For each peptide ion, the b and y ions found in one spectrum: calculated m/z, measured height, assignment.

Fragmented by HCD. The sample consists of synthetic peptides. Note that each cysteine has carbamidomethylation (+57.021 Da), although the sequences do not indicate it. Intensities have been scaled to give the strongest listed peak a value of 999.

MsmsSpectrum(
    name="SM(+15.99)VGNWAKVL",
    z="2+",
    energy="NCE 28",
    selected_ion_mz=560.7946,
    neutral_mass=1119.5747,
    peaks={132.102: (160, "y1"), 231.170: (300, "y2"), 235.075: (999, "b2"), 334.143: (230, "b3"), 359.265: (250, "y3"), 391.165: (50, "b4"), 430.302: (150, "y4"), 443.761: (10, "y8^2+"), 445.713: (100, "b8^2+"), 495.247: (110, "b9^2+"), 505.208: (70, "b5"), 517.279: (30, "y9^2+"), 616.382: (110, "y5"), 691.287: (160, "b6"), 730.425: (80, "y6"), 762.324: (360, "b7"), 787.446: (500, "y7"), 886.515: (669, "y8"), 890.419: (210, "b8"), 989.487: (190, "b9")}
)

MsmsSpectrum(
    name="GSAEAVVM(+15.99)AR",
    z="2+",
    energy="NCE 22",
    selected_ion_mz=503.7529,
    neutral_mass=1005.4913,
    peaks={145.061: (40, "b2"), 175.119: (40, "y1"), 216.098: (70, "b3"), 246.156: (100, "y2"), 296.168: (10, "y5^2+"), 331.686: (30, "y6^2+"), 345.140: (280, "b4"), 393.191: (270, "y3"), 396.208: (80, "y7^2+"), 416.178: (270, "b5"), 431.726: (210, "y8^2+"), 475.242: (20, "y9^2+"), 492.260: (999, "y4"), 515.246: (260, "b6"), 591.328: (799, "y5"), 614.314: (60, "b7"), 662.365: (899, "y6"), 761.350: (30, "b8"), 791.408: (260, "y7"), 832.387: (20, "b9"), 862.445: (60, "y8")}
)

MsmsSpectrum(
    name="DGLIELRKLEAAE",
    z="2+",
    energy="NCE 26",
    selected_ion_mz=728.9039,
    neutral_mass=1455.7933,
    peaks={148.060: (110, "y1"), 173.056: (30, "b2"), 219.098: (140, "y2"), 286.140: (759, "b3"), 290.135: (80, "y3"), 399.224: (200, "b4"), 419.177: (110, "y4"), 465.274: (30, "y8^2+"), 519.819: (50, "b9^2+"), 528.266: (120, "b5"), 529.796: (80, "y9^2+"), 532.261: (40, "y5"), 584.340: (380, "b10^2+"), 586.338: (290, "y10^2+"), 619.859: (300, "b11^2+"), 642.880: (100, "y11^2+"), 655.377: (470, "b12^2+"), 660.356: (50, "y6"), 671.390: (999, "y12^2+"), 797.452: (80, "b7"), 816.457: (90, "y7"), 925.547: (80, "b8"), 929.541: (150, "y8"), 1038.631: (120, "b9"), 1058.584: (250, "y9"), 1167.673: (70, "b10"), 1171.668: (110, "y10"), 1238.710: (30, "b11")}
)